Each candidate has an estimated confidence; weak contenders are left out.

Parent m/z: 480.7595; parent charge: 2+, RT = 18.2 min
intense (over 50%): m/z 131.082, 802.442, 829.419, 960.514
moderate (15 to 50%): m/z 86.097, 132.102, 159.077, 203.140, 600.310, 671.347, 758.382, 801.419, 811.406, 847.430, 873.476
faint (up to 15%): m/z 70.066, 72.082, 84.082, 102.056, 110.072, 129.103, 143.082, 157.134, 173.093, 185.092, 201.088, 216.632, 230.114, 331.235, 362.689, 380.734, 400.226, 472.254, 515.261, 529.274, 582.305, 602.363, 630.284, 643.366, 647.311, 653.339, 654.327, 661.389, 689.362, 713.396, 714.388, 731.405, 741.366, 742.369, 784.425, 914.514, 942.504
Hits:
#1 SAAERDKAL (0.99)
PTMs: none; Chemical formula: C39H69N13O15; Bonds covered: 8 of 8; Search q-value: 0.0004; Precursor neutral mass: 959.504 Da; Order taken from the database: none
Labelled peaks: {"84.082": "immonium K-NH3", "86.097": "immonium L/I", "102.056": "immonium E", "131.082": "a2", "132.102": "y1", "143.082": "int(AA)", "159.077": "b2", "173.093": "int(AE-CO)", "201.088": "int(AE)", "203.140": "y2", "230.114": "b3", "331.235": "y3", "515.261": "b5", "529.274": "int(ERDK)", "602.363": "y5", "630.284": "b6", "713.396": "y6-H2O", "714.388": "y6-NH3", "731.405": "y6", "758.382": "b7", "784.425": "y7-H2O", "801.419": "a8", "802.442": "y7", "811.406": "b8-H2O", "829.419": "b8", "873.476": "y8", "960.514": "precursor"}

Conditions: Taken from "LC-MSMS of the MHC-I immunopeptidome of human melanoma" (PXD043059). The specimen is from Homo sapiens. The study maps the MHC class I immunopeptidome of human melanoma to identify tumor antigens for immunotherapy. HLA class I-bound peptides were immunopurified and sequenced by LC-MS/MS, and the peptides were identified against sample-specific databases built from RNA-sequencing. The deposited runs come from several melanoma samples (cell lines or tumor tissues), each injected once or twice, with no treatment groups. Recorded for this sample: extract: MHC class I immunoprecipitated peptides. The spectra come from peptides that were not subjected to protease digestion. Tandem mass spectra were obtained on orbitrap.